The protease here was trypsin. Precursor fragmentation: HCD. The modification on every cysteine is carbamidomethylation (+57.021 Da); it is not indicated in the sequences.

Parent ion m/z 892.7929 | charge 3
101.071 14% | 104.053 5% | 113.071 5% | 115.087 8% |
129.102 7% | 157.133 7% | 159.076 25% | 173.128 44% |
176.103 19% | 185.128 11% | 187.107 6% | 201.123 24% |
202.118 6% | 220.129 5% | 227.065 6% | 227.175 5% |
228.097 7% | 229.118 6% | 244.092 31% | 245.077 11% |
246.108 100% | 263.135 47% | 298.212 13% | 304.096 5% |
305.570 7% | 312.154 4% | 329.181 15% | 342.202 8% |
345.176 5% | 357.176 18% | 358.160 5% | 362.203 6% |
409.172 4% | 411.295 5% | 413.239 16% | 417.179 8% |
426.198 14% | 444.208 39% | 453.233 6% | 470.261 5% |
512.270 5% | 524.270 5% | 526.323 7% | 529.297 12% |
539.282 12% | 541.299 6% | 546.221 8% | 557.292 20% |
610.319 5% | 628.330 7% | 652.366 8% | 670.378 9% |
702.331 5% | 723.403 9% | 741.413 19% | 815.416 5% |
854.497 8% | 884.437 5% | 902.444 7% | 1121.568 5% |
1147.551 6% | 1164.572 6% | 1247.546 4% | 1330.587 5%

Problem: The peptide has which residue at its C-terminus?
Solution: It is arginine (R).

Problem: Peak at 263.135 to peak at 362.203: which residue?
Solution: Observed difference: 99.068. Matching residue: valine (V). Residue mass: 99.068.

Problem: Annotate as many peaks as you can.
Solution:
m/z 176.103: y(1)
m/z 263.135: y(2)
m/z 362.203: y(3)
m/z 1164.572: y(10)
m/z 201.123: b(2)
m/z 329.181: b(3)
m/z 444.208: b(4)
m/z 557.292: b(5)
m/z 670.378: b(6)
m/z 741.413: b(7)
m/z 854.497: b(8)
m/z 159.076: y(1)-NH3
m/z 246.108: y(2)-NH3
m/z 345.176: y(3)-NH3
m/z 1147.551: y(10)-NH3
m/z 312.154: b(3)-NH3
m/z 426.198: b(4)-H2O
m/z 652.366: b(6)-H2O
m/z 723.403: b(7)-H2O
m/z 173.128: a(2)
m/z 529.297: a(5)
m/z 157.133: int. IA-CO
m/z 185.128: int. IA
m/z 187.107: int. VS
m/z 227.065: int. DE-H2O
m/z 227.175: int. II
m/z 229.118: int. DI
m/z 244.092: int. QD
m/z 245.077: int. DE
m/z 298.212: int. IIA
m/z 304.096: int. GMD
m/z 342.202: int. DII
m/z 357.176: int. LQD
m/z 358.160: int. DEL
m/z 411.295: int. IIAI
m/z 413.239: int. DIIA
m/z 417.179: int. LGMD
m/z 470.261: int. LQDI
m/z 101.071: Imm-Q
m/z 104.053: Imm-M

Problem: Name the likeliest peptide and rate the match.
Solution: SLQDIIAILGMDELSEEDKLTVSR(cit) (0.90)

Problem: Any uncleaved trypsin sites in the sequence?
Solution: Yes, 1: after K19.

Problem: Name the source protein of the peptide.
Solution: ATP synthase F(1) complex catalytic subunit beta, mitochondrial (Atp5f1b, P56480), residues 433 to 456.

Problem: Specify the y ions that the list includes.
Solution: y1, y2, y3 and y10.